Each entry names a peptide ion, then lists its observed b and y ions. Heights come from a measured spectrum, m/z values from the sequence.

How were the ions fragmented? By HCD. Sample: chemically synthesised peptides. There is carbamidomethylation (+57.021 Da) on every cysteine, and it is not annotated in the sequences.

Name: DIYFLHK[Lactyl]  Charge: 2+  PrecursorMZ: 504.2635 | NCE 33
[
356.193  100.0 [y2]
229.118  87.9 [b2]
469.277  86.8 [y3]
616.345  66.3 [y4]
779.409  41.2 [y5]
539.250  29.8 [b4]
110.071  28.3 [imm(H)]
392.182  21.0 [b3]
652.334  7.7 [b5]
395.200  1.8 [b6(2+)]
390.208  1.6 [y5(2+)]
]

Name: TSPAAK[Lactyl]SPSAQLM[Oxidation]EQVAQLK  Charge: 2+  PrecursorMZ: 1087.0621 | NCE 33
[
1458.762  100.0 [y13]
1545.794  59.7 [y14]
459.293  26.0 [y4]
428.214  23.6 [b5]
815.462  18.7 [y7]
357.177  18.5 [b4]
628.330  17.3 [b6]
993.022  15.8 [y18(2+)]
1075.582  15.7 [y9]
147.113  15.4 [y1]
715.362  13.7 [b7]
686.420  13.6 [y6]
962.498  13.5 [y8]
558.361  12.8 [y5]
729.885  11.9 [y13(2+)]
260.197  11.7 [y2]
388.255  11.1 [y3]
1361.709  9.6 [y12]
1274.677  9.6 [y11]
1203.640  8.9 [y10]
1745.910  7.9 [y15]
]

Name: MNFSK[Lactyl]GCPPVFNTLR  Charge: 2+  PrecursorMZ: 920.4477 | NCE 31
[
943.536  100.0 [y8]
246.091  54.1 [b2]
393.159  32.8 [b3]
175.119  31.6 [y1]
846.483  14.9 [y7]
650.362  12.2 [y5]
288.203  11.6 [y2]
1160.588  11.2 [y10]
503.294  10.0 [y4]
480.191  9.2 [b4]
389.251  8.9 [y3]
797.906  4.2 [y13(2+)]
472.272  4.1 [y8(2+)]
749.430  1.9 [y6]
423.745  1.2 [y7(2+)]
776.850  1.0 [b13(2+)]
497.710  0.9 [b8(2+)]
1360.704  0.7 [y11]
]

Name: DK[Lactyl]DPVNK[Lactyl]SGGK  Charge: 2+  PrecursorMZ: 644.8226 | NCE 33
[
858.468  100.0 [y8]
973.495  49.2 [y9]
431.177  37.1 [b3]
316.150  35.1 [b2]
662.347  28.4 [y6]
348.188  16.0 [y4]
548.304  12.4 [y5]
429.738  11.6 [y8(2+)]
761.415  7.4 [y7]
261.156  7.1 [y3]
627.298  3.6 [b5]
147.113  2.8 [y1]
204.134  2.0 [y2]
487.251  1.2 [y9(2+)]
941.457  1.1 [b7]
528.230  1.0 [b4]
1028.490  0.6 [b8]
]

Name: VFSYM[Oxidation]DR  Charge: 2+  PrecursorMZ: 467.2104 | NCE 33
[
687.277  100.0 [y5]
175.119  67.4 [y1]
834.345  32.9 [y6]
600.245  17.5 [y4]
247.144  17.5 [b2]
437.181  10.5 [y3]
]

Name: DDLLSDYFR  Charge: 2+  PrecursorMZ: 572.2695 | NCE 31
[
687.310  100.0 [y5]
485.251  38.5 [y3]
800.394  34.1 [y6]
175.119  30.9 [y1]
231.061  26.3 [b2]
344.145  22.8 [b3]
913.478  15.3 [y7]
600.278  9.8 [y4]
457.229  5.7 [b4]
457.243  5.7 [y7(2+)]
322.187  4.7 [y2]
]

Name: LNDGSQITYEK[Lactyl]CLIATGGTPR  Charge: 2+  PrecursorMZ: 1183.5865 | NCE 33
[
659.347  100.0 [y7]
687.856  100.0 [y12(2+)]
588.310  49.2 [y6]
487.262  46.6 [y5]
772.431  41.0 [y8]
885.515  28.5 [y9]
272.172  23.5 [y2]
615.273  16.5 [b6]
343.161  12.9 [b3]
175.119  12.0 [y1]
228.134  9.8 [b2]
430.241  7.8 [y4]
487.215  6.8 [b5]
1936.932  6.1 [b17]
728.357  5.1 [b7]
400.183  4.7 [b4]
829.405  3.2 [b8]
]